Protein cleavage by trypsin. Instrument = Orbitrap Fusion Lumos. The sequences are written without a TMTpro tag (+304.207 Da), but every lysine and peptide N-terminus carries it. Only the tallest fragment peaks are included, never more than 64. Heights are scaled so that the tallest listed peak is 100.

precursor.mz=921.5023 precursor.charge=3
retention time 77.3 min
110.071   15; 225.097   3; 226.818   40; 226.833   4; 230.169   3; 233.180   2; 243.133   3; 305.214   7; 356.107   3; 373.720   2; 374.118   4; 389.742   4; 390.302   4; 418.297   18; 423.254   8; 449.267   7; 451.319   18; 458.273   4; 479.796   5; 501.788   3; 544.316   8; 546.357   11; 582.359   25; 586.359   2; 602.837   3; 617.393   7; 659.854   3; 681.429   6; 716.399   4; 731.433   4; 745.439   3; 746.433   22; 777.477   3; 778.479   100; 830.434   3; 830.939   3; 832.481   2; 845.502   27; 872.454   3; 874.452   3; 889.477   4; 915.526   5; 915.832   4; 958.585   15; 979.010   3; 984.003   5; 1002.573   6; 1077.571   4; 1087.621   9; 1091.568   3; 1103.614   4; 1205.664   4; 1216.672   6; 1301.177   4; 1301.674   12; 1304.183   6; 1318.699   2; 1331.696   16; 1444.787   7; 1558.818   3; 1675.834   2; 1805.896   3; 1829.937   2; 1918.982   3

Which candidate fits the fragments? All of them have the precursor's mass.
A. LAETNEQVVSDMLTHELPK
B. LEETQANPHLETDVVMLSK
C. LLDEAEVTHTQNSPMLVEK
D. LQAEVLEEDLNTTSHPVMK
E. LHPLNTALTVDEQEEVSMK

Option D, LQAEVLEEDLNTTSHPVMK.

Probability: 0.99
Peaks accounted for:
110.071 → imm. H
225.097 → int(SH)
243.133 → int(LE)
305.214 → whole tag
356.107 → int(EED-H2O)
374.118 → int(EED)
389.742 → y(4)(2+)
390.302 → a(1)
418.297 → b(1)
451.319 → y(1)
458.273 → y(5)(2+)
501.788 → y(6)(2+)
546.357 → b(2)
582.359 → y(2)
602.837 → y(8)(2+)
617.393 → b(3)
659.854 → y(9)(2+)
681.429 → y(3)
716.399 → y(10)(2+)
746.433 → b(4)
778.479 → y(4)
845.502 → b(5)
915.526 → y(5)
915.832 → prec-NH3(3+)
958.585 → b(6)
984.003 → b(15)-H2O(2+)
1002.573 → y(6)
1087.621 → b(7)
1103.614 → y(7)
1216.672 → b(8)
1301.674 → y(9)-NH3
1318.699 → y(9)
1331.696 → b(9)
1444.787 → b(10)
1558.818 → b(11)
1829.937 → b(14)-H2O